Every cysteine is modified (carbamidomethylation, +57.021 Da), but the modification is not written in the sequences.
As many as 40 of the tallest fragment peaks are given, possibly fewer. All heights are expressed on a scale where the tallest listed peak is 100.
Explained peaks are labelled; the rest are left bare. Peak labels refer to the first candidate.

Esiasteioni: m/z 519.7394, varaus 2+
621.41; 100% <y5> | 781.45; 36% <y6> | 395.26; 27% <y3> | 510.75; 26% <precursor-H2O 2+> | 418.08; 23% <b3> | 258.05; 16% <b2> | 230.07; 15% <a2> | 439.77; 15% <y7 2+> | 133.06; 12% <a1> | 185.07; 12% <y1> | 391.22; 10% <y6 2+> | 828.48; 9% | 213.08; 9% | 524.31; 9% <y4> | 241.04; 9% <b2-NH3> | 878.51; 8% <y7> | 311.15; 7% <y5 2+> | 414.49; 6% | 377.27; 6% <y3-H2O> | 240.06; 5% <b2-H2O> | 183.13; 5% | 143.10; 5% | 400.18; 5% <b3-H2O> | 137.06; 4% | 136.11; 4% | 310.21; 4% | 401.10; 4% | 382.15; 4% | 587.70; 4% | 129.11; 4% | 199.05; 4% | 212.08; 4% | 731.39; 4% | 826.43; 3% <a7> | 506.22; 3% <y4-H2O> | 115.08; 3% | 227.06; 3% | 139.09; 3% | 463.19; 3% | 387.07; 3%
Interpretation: CPCPEPLR[Label:13C(6)15N(4)] - 99%
Mods: a heavy SILAC label on R8 | Formula: C36[13C]6H69N9[15N]4O13S2 | Share of listed intensity explained: 80% | Protein's organism: Homo sapiens

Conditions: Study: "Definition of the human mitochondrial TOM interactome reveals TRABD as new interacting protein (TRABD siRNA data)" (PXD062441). The sample under study is from Homo sapiens. Cleavage enzyme: trypsin. Setup: Orbitrap Ascend, HCD. Expect fragment mass errors of up to 0.5 m/z.